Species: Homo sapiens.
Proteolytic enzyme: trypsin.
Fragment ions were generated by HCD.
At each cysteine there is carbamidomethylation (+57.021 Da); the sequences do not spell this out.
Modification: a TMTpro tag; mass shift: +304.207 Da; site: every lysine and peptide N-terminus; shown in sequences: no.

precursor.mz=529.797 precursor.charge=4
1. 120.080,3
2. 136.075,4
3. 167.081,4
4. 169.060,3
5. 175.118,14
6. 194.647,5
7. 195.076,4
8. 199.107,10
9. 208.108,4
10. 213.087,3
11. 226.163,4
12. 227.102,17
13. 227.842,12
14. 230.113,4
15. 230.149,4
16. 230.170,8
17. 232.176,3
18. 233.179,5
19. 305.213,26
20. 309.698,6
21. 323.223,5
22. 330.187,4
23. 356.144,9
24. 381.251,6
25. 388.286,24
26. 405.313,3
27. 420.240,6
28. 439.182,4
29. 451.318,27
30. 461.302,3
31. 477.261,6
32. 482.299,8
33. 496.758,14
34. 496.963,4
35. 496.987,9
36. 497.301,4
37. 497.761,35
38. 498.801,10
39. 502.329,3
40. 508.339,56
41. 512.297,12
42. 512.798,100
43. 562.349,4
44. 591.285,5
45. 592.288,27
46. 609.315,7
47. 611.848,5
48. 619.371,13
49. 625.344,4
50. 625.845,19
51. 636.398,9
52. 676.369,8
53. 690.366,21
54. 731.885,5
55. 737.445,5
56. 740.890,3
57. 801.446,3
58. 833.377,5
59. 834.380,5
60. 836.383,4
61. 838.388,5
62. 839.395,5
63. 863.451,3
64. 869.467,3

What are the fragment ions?
y1 451.318; y1^2 226.163; y2 508.339; y3 636.398; y4 737.445; b1 420.240; b2 477.261; b3 592.288; b4^2 512.798; b6^2 625.845; b7^2 690.366; b8^2 740.890; y3-17 619.371; b8-18^2 731.885; internal PE-28 199.107; internal PE 227.102; internal TQ 230.113; internal PEE 356.144; cleaved tag 305.213

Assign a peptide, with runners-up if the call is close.
DGDKPEETQGK
ID confidence: near certain

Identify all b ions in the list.
b1, b2, b3, b4, b6, b7 and b8.

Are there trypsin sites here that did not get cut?
No missed cleavages.